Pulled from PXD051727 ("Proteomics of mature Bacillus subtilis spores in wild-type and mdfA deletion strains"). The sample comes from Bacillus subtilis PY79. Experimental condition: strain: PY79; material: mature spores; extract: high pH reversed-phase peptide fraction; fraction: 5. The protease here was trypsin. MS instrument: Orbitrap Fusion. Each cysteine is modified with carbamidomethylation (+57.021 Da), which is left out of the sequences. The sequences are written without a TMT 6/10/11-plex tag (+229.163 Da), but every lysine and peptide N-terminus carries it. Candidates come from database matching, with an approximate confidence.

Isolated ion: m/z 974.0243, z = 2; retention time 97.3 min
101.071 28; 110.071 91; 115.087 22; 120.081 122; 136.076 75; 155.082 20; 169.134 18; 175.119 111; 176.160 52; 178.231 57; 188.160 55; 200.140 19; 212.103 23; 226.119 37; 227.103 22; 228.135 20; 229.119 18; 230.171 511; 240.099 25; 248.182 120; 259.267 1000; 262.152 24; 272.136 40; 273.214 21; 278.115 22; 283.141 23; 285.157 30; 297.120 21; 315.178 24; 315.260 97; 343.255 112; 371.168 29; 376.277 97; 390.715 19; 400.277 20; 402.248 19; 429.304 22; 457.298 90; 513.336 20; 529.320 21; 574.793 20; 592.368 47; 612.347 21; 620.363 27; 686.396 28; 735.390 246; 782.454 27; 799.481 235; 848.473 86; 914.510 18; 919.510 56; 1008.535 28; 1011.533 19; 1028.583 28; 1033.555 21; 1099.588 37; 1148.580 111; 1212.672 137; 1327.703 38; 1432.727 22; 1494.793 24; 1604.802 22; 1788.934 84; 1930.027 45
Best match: INYDLANDLGNLLNR
Assignment confidence: very high
Mods: only the fixed ones
From protein: Methionine--tRNA ligase (metG, P37465)
Residues: 359-373
Order not shown by the fragments: G10-N11, L13-N14
Matched peaks:
136.076 imm Y
175.119 y1
230.171 whole tag
272.136 y2-NH3
285.157 internal LGN
315.260 a1
343.255 b1
402.248 y3
429.304 a2
457.298 b2
592.368 a3
612.347 y5-NH3
620.363 b3
686.396 y6
735.390 b4
782.454 y7-NH3
799.481 y7
848.473 b5
914.510 y8
919.510 b6
1011.533 y9-NH3
1033.555 b7
1099.588 y10
1148.580 b8
1212.672 y11
1327.703 y12
1432.727 b11
1604.802 y14